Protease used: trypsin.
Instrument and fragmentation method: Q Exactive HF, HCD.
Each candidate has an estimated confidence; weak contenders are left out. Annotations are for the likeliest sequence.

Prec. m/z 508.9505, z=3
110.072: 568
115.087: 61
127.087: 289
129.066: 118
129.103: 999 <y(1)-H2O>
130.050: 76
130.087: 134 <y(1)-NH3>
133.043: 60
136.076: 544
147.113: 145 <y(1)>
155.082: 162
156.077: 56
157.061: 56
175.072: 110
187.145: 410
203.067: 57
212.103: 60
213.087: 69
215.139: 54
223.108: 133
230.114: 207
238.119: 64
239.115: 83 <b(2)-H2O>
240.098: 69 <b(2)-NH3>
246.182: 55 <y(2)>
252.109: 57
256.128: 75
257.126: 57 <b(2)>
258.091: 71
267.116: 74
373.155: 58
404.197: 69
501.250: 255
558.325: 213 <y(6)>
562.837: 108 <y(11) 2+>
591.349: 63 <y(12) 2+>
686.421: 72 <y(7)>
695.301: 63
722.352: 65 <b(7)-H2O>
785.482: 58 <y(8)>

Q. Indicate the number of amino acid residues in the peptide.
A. 15 residues in total.

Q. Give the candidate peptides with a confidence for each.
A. QQSGPELVKPGASVK (99%)

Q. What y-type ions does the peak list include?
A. y1, y2, y6, y7, y8, y11 and y12.

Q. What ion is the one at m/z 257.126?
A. The peak at m/z 257.126 is b(2): the first 2 residues (QQ), charge 1+.